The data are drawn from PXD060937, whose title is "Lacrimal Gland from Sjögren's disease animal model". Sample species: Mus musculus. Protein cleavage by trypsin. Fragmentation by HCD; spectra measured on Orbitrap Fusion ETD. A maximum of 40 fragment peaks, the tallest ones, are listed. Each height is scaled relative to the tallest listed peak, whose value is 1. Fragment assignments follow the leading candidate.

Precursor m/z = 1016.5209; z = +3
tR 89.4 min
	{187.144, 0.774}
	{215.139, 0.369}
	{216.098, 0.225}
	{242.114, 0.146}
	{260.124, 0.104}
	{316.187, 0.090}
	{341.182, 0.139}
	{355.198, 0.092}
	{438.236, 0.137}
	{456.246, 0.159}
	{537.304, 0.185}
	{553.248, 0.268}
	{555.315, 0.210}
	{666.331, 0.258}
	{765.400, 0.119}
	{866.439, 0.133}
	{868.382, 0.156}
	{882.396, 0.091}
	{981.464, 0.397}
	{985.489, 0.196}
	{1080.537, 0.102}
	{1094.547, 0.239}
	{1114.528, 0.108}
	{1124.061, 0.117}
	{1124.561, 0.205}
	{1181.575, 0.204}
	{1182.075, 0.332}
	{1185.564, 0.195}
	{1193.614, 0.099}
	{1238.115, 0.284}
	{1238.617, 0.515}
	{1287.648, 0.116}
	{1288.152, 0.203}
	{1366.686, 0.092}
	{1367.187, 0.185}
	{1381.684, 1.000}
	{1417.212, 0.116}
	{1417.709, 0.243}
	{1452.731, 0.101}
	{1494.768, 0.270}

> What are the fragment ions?
187.144 → a2
215.139 → b2
242.114 → internal TGT-H2O
260.124 → internal TGT
316.187 → b3
355.198 → b4-H2O
456.246 → b5-H2O
553.248 → y5
555.315 → b6-H2O
666.331 → y6
765.400 → y7
985.489 → y9
1080.537 → y21++
1114.528 → y10
1124.061 → y22++
1124.561 → y22++ M+1
1181.575 → y23++
1182.075 → y23++ M+1
1185.564 → y11
1238.115 → y24++
1238.617 → y24++ M+1
1287.648 → y25++
1288.152 → y25++ M+1
1366.686 → y27++
1367.187 → y27++ M+1
1381.684 → y13
1417.212 → y28++
1417.709 → y28++ M+1
1494.768 → y14

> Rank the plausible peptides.
#1 TLTGTVIDSGDGVTHVIPVAEGYVIGSC(mmts)IK (confidence 0.99)

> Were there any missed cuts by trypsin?
Zero.

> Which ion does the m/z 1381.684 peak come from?
At m/z 1381.684 the ion is y13, which denotes the last 13 residues (PVAEGYVIGSCIK), charge 1+.

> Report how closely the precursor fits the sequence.
Calculated m/z 1016.5191 implies an error of +1.8 ppm.

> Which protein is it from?
Actin-related protein 3 (Actr3, Q99JY9), residues 162 to 191.